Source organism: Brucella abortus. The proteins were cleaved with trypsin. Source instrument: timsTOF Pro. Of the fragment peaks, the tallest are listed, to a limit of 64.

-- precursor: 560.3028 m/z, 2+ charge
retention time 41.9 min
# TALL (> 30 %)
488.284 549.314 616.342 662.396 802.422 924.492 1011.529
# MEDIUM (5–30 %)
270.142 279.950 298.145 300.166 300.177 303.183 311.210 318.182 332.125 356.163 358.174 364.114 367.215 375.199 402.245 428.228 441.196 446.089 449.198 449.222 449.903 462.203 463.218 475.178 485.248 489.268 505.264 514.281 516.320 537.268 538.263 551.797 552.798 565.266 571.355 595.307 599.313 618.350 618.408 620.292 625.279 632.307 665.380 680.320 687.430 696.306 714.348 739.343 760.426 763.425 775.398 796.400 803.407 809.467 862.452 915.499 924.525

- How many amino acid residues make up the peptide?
  Length: 9 residues.

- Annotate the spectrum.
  [(375.20, "y3+ +AER"), (488.28, "y4+ +I"), (616.34, "y5+ +Q"), (802.42, "y6+ +W"), (915.50, "y7+ +L"), (318.18, "b3+ +GFL"), (358.17, "y3-NH3+"), (599.31, "y5-NH3+"), (428.23, "int(LWQ)")]

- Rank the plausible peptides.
  GFLWQIAER
Probability correct: 0.99

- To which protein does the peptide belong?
  Cobalt-precorrin-5B C(1)-methyltransferase (cbiD, Q57CK0), residues 291 to 299.

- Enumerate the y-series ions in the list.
  y3, y4, y5, y6 and y7.

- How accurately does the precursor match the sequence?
  Against the calculated m/z of 560.3009, the error is +3.4 ppm.